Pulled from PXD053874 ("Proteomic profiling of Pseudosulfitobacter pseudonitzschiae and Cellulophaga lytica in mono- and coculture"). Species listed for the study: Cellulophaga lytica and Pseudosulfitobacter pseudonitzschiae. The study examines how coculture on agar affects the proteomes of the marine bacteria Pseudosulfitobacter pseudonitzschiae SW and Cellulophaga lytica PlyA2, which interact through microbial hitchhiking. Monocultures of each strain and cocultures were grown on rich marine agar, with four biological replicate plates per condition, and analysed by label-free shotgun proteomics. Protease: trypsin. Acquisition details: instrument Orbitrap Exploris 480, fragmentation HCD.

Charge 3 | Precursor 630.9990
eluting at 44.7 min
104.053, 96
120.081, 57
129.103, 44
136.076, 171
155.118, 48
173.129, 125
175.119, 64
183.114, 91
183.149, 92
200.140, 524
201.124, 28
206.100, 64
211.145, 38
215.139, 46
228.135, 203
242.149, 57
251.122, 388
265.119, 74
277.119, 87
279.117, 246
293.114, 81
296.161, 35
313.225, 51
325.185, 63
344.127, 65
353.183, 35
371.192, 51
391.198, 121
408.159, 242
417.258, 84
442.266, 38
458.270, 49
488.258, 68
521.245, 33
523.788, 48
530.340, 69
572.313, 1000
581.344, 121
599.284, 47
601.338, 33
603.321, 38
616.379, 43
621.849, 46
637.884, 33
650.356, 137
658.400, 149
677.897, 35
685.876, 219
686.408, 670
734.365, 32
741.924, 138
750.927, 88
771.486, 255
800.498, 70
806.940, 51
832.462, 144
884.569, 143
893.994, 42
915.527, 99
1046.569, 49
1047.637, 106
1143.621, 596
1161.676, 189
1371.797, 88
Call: MFEIAGVPMDIAKEALR
Estimated probability: 99%
Mods: none
Elemental formula: C84H139N21O24S2
Bonds covered: 11 of 16
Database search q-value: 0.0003
From protein: Large ribosomal subunit protein uL16 (rplP, F0REZ9)
Peptide ends: one end was not made by the enzyme
What each peak is: imm. M = 104.05, imm. F = 120.08, y1 = 175.12, int AK = 200.14, int AGV = 228.14, int IAG = 242.15, a2 = 251.12, int FE = 277.12, b2 = 279.12, int IAK = 313.23, int AGVP = 325.19, int PMD = 344.13, int EIAG = 371.19, b3 = 408.16, int IAKE = 442.27, y8^2 = 458.27, b4 = 521.25, y9^2 = 523.79, y10^2 = 572.31, y5 = 616.38, y11^2 = 621.85, y12^2 = 650.36, y13^2 = 685.88, y7 = 800.50, y15^2 = 806.94, y8 = 915.53, y9 = 1046.57, y10 = 1143.62